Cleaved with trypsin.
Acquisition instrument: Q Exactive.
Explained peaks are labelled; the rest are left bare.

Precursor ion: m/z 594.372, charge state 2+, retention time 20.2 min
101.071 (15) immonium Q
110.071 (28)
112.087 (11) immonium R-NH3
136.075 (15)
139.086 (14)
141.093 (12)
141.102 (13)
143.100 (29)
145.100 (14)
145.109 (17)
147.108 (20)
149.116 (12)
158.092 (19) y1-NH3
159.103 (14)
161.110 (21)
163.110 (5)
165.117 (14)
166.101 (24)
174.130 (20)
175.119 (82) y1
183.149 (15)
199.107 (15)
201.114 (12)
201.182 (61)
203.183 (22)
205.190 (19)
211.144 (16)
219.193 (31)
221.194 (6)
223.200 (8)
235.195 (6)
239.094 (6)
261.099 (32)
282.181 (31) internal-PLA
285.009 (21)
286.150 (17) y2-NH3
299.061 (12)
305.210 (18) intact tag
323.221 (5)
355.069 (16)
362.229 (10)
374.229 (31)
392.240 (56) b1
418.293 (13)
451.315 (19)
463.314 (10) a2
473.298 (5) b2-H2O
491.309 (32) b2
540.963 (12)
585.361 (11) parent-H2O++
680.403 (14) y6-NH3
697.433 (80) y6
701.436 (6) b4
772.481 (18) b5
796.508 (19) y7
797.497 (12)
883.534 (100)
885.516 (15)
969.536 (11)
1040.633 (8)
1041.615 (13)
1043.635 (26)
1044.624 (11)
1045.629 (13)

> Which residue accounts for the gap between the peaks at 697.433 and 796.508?
Peak-to-peak difference 99.075; matches valine (V), residue mass 99.068.

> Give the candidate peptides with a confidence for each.
(itraq8)-SVPLALQR (prob. 0.99)

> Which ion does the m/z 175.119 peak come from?
Identity of m/z 175.119: y1 - the last residue (R), charge 1+.

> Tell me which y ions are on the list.
y1, y6 and y7.

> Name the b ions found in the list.
b1, b2, b4 and b5.